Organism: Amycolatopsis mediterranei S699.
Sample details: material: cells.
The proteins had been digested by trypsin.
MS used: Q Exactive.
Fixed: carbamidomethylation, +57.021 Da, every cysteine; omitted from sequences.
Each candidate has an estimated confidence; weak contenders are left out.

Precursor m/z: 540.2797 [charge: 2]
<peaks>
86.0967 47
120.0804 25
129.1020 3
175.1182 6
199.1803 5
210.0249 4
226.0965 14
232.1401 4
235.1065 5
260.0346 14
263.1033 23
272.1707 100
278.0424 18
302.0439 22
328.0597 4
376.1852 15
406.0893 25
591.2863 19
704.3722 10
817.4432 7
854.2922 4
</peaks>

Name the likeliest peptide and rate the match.
  FDLIGFDPR - 0.98

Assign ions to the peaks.
- y2, 272.17
- imm. L/I, 86.10
- imm. F, 120.08
- b2, 263.10
- y5, 591.29
- b3, 376.19
- y6, 704.37
- y1, 175.12
- a2, 235.11

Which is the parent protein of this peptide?
Peptidase/hydrolase (RAM_25245, A0A9R0NZG3), residues 131 to 139; it is shared, with other genes numbering 1.